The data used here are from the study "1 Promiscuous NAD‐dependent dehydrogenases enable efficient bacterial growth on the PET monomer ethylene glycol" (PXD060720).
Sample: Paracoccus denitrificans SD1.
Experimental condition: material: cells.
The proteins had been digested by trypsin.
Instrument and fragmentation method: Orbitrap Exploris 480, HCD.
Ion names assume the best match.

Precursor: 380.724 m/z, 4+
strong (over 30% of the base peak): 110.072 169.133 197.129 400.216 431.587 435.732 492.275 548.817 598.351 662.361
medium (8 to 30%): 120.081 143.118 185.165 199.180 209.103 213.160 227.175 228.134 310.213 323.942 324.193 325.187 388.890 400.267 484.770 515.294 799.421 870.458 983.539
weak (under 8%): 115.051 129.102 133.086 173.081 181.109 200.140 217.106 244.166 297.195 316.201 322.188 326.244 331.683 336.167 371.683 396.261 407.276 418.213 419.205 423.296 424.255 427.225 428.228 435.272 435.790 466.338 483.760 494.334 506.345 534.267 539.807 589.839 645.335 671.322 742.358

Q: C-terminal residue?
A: Residue: lysine (K).

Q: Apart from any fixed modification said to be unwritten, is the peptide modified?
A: No reportable modification.

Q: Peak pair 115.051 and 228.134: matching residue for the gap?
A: The peaks are 113.083 apart, matching leucine or isoleucine (L/I) with residue mass 113.084.

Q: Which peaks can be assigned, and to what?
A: imm. H at 110.072 | b2 at 115.051 | imm. F at 120.081 | y1-H2O at 129.102 | int(PV-CO) at 169.133 | int(AH-CO) at 181.109 | int(VL-CO) at 185.165 | int(PV) at 197.129 | int(LL-CO) at 199.180 | a3 at 200.140 | int(AH) at 209.103 | int(VL) at 213.160 | int(LL) at 227.175 | b3 at 228.134 | y2 at 244.166 | int(IPV) at 310.213 | int(LAH) at 322.188 | y11⁴⁺ at 323.942 | y11⁴⁺ iso1 at 324.193 | b4 at 325.187 | int(VLL) at 326.244 | y5²⁺ at 331.683 | a5 at 396.261 | y6²⁺ at 400.216 | y3 at 400.267 | int(FDR) at 419.205 | int(IPVL) at 423.296 | b5 at 424.255 | y11³⁺ at 431.587 | int(LLAH) at 435.272 | y7²⁺ at 435.732 | y8-NH3²⁺ at 483.760 | y8²⁺ at 492.275 | int(PVLLA) at 494.334 | y4 at 515.294 | y9-H2O²⁺ at 539.807 | y9²⁺ at 548.817 | y10-NH3²⁺ at 589.839 | y10²⁺ at 598.351 | y5-NH3 at 645.335 | y5 at 662.361 | y6 at 799.421 | y7 at 870.458 | y8 at 983.539

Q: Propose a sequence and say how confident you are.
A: GGIPVLLAHFDRPK
Posterior probability: 0.99